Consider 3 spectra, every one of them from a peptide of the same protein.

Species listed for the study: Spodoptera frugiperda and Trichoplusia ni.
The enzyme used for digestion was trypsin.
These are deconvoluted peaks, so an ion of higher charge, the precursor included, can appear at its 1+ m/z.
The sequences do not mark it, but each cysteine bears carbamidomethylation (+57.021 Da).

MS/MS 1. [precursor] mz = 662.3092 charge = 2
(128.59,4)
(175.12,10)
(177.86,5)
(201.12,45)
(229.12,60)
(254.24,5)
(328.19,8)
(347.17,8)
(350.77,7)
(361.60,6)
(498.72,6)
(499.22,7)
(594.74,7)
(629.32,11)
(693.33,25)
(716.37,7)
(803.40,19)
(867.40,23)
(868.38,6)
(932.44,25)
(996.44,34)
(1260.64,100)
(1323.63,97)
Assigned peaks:
229.12 b2
201.12 a2
996.44 y8
932.44 y8-CH4SO
693.33 y5
867.40 y7
803.40 y7-CH4SO
175.12 y1
328.19 b3
347.17 y5^2
499.22 y8^2 iso1
498.72 y8^2
Peptide: DLVESSPHM[Oxidation]HR, 99%

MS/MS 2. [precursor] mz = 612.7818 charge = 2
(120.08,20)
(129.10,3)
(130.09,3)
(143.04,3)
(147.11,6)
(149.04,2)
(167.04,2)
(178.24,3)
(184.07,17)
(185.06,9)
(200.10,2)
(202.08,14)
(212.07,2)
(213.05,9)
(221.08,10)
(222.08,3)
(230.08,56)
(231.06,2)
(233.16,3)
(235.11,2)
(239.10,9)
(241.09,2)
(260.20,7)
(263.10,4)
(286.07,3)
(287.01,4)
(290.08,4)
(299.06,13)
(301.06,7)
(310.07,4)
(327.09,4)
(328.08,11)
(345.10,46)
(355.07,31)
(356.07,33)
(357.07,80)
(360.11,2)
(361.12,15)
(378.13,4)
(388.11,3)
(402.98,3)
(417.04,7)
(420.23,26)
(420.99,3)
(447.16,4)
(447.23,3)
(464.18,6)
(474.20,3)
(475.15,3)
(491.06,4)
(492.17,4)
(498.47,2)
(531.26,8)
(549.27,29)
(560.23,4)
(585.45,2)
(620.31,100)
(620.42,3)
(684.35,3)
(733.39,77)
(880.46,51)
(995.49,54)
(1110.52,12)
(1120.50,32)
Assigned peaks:
620.31 y5
733.39 y6
230.08 b2
995.49 y8
880.46 y7
345.10 b3
549.27 y4
420.23 y3
120.08 Imm-F
361.12 internal-AEC
202.08 a2
1110.52 y9
328.08 b3-NH3
213.05 b2-NH3
531.26 y4-H2O
260.20 y2
464.18 a4
147.11 y1
378.13 internal-DDF
492.17 b4
263.10 internal-DF
327.09 b3-H2O
290.08 internal-EC
130.09 y1-NH3
474.20 internal-LAEC
447.23 internal-DFLA
129.10 y1-H2O
475.15 b4-NH3
212.07 b2-H2O
235.11 internal-DF-CO
231.06 internal-DD
Peptide: NDDFLAECLK, 99%

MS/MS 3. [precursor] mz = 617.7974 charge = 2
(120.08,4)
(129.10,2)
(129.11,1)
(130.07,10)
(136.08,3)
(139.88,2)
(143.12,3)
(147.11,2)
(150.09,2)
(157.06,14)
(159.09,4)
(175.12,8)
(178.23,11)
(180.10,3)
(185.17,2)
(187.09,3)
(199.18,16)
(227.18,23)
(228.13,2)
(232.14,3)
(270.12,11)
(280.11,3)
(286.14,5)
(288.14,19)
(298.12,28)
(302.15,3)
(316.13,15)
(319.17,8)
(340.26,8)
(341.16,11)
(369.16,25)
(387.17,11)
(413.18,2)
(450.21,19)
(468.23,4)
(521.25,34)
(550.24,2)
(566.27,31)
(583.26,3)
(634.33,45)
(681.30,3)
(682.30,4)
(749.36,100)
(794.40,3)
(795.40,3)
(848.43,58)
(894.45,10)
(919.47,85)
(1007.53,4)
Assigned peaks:
749.36 y7
919.47 y9
848.43 y8
634.33 y6
521.25 y5
298.12 b2-H2O
369.16 b3-H2O
450.21 y4
288.14 a2
316.13 b2
387.17 b3
319.17 y3
175.12 y1
286.14 internal-AVD
468.23 b4-H2O
159.09 Imm-W
302.15 y3-NH3
232.14 y2
129.11 Imm-R
Peptide: EWAVDLAMSGR, 99%

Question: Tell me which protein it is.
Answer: Gem-associated protein 5-like (LOC113507272, A0A7E5WYK4, Trichoplusia ni).

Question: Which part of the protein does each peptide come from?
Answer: NDDFLAECLK (307-316), DLVESSPHMHR (378-388), EWAVDLAMSGR (1155-1165).

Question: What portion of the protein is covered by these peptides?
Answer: The sequence coverage is 32 of 1275 residues, equal to 3%.